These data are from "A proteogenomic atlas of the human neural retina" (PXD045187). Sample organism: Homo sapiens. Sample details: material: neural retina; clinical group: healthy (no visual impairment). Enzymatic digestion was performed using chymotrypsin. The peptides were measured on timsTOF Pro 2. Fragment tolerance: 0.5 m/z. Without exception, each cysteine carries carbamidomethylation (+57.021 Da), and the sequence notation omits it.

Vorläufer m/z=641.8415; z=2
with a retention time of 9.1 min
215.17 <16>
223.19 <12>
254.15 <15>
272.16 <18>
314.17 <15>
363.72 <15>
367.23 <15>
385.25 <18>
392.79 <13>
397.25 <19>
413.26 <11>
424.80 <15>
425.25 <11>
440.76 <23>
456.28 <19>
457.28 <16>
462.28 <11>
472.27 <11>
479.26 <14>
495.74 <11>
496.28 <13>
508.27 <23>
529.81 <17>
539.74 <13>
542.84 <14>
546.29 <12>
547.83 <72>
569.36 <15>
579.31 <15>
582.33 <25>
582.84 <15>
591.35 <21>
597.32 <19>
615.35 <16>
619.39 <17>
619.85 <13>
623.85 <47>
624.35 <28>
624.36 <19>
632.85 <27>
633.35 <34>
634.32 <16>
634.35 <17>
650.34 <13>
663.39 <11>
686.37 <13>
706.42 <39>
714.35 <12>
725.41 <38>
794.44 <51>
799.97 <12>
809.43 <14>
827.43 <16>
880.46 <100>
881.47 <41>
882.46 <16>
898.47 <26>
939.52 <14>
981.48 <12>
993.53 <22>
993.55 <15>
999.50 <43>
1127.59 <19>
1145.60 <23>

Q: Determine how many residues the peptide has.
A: A total of 12 residues.

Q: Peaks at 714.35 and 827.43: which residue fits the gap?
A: The difference is 113.08, which corresponds to leucine or isoleucine (L/I), residue mass 113.08.

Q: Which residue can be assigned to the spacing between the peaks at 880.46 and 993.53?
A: The two peaks differ by 113.07; this matches leucine or isoleucine (L/I), residue mass 113.08.

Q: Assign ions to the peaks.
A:
  272.16 b3-H2O
  367.23 y3-H2O
  385.25 y3 or b4-H2O
  397.25 y7²⁺
  440.76 y8²⁺ or b9-H2O²⁺
  456.28 y4
  462.28 a5
  472.27 b5-H2O
  547.83 y10²⁺
  569.36 y5
  591.35 y11²⁺
  632.85 precursor-H2O²⁺
  686.37 a7
  706.42 y6
  714.35 b7
  809.43 b8-H2O
  827.43 b8
  880.46 y8
  881.47 y8 isotope
  898.47 b9
  981.48 b10-H2O
  993.53 y9
  999.50 b10
  1127.59 b11

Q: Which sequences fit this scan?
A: TSTISSHLATKH
Est. probability: 0.99

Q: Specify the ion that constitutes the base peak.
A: The signal at m/z 880.46 corresponds to y8, namely the last 8 residues (SSHLATKH), charge 1+.

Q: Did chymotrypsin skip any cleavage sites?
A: Missed cleavage count: 1; located after L8.